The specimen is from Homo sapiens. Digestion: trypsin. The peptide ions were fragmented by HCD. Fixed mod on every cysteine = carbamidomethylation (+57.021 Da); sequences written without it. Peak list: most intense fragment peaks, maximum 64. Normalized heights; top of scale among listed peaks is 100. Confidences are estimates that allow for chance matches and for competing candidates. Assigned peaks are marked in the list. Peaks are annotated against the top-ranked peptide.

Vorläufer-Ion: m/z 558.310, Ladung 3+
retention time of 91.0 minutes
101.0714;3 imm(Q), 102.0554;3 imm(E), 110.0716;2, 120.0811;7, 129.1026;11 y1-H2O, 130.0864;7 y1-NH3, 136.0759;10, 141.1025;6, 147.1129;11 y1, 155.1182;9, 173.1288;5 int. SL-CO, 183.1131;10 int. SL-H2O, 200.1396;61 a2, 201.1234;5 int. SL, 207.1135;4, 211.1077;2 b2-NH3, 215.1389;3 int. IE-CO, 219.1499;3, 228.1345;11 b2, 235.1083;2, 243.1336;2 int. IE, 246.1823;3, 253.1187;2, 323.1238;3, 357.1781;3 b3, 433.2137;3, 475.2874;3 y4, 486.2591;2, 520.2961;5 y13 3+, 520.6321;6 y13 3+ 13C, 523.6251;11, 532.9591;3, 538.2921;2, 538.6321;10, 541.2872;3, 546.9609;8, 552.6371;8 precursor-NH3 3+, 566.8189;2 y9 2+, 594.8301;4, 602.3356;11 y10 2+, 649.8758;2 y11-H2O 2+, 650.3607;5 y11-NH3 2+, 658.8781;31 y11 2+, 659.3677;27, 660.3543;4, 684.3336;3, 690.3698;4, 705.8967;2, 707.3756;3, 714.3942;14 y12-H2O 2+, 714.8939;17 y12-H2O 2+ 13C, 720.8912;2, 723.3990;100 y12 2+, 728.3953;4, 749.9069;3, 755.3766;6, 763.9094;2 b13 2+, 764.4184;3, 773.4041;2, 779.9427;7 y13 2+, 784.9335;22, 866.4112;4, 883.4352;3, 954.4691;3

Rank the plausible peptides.
1) NIELAVMRRDQSLK, secure, 99%